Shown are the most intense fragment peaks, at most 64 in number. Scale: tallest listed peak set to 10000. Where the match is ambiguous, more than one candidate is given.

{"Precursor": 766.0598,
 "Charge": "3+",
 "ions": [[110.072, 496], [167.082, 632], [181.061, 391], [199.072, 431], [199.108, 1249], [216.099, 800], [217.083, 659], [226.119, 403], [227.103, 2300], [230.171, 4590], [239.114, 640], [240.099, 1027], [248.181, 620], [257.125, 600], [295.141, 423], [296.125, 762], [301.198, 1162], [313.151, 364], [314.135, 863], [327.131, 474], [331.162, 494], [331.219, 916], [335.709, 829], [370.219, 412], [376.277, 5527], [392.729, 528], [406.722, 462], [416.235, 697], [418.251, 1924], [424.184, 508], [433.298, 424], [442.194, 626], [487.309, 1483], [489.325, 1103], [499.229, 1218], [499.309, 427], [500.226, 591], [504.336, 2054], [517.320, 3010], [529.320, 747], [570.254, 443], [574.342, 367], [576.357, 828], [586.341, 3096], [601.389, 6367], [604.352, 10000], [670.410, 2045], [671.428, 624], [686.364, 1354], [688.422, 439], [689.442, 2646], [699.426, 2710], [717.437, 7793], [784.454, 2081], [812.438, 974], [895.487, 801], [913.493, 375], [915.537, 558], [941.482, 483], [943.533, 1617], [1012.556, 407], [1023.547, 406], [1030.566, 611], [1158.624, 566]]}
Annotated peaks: [(604.352, "b4"), (717.437, "b5"), (601.389, "y3"), (376.277, "y1"), (230.171, "tag ion"), (586.341, "b4-H2O"), (517.320, "b3"), (699.426, "b5-H2O"), (689.442, "a5"), (227.103, "int(PE)"), (784.454, "y5-H3PO4"), (504.336, "y2"), (670.410, "y4-H3PO4"), (418.251, "b2"), (943.533, "b7"), (487.309, "y2-NH3"), (199.108, "int(PE-CO)"), (499.229, "int(QQQN)"), (301.198, "y3++"), (489.325, "a3"), (331.219, "b1"), (314.135, "int(PES)"), (335.709, "y4-H3PO4++"), (576.357, "a4"), (216.099, "int(SQ)"), (296.125, "int(PES-H2O)"), (217.083, "int(ES)"), (442.194, "int(PESQ)"), (1030.566, "b8"), (257.125, "int(QQ)"), (500.226, "int(QQQN) 13C"), (1158.624, "b9"), (915.537, "a7"), (392.729, "y5-H3PO4++"), (570.254, "int(PESQQ)"), (199.072, "int(ES-H2O)"), (499.309, "b3-H2O"), (1012.556, "b8-H2O"), (226.119, "int(PQ)")]
Match: (+229.16)-TSVSLPESQQQNS(+79.97)PQK(+229.16)
Confidence in the match: 99%
Modifications: a TMT 6/10/11-plex tag on the N-terminus, phosphorylation on S13 and a TMT 6/10/11-plex tag on K16 | Monoisotopic mass: 2295.1514 Da | Precursor mass error: +2.7 ppm | Share of listed intensity explained: 84% | Cleavages seen: 11 of 15 | Protein: Probable JmjC domain-containing histone demethylation protein 2C (Jmjd1c, Q69ZK6) | Location: 1777-1792 | Precursor neutral mass: 2295.158 Da

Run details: Species sampled: Mus musculus. Sample details: strain: C57BL/6J; material: pancreatic islets.